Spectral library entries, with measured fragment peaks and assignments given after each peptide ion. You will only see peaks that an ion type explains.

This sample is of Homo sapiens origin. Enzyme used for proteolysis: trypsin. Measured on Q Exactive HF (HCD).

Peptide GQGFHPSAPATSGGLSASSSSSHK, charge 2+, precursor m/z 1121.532
235.12	6	int HP
284.17	10	y2
499.24	30	a5
527.24	80	b5
632.30	5	y6
711.32	8	b7
719.33	10	y7
764.35	8	b8-H2O
765.34	6	b8-NH3
782.36	39	b8
790.37	5	y8
858.40	8	y19²⁺
877.39	10	y9
917.94	8	y20-H2O²⁺
918.44	11	y20-NH3²⁺
926.95	11	y20²⁺
950.45	5	b10
1028.99	6	y22²⁺
1029.50	11	y11-H2O
1039.47	6	b23-H2O²⁺
1048.48	13	b23²⁺
1104.51	36	y12
1112.53	34	prec-H2O²⁺
1191.57	8	y13
1292.61	7	y14
1365.66	5	b15
1442.70	8	y16-H2O
1460.70	50	y16
1523.72	5	b17
1531.75	9	y17
1618.75	9	y18
1697.81	15	b19
1715.82	100	y19
1958.91	5	b22
Confidence in the match: 99%

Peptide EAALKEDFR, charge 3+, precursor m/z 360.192
84.05	11	imm(E-H2O)
84.08	22	imm(K-NH3)
86.10	100	imm(L/I)
88.04	3	imm(D)
102.06	5	a1
120.08	8	imm(F)
158.09	2	y1-NH3
173.09	2	a2
175.12	13	y1
183.08	5	b2-H2O
322.19	25	y2
339.17	7	y5-NH3²⁺
347.68	10	y5²⁺
373.17	2	int KED
404.22	6	y6²⁺
437.21	5	y3
439.74	6	y7²⁺
548.25	3	y4-H2O
566.26	15	y4
694.35	10	y5
Confidence in the match: 99%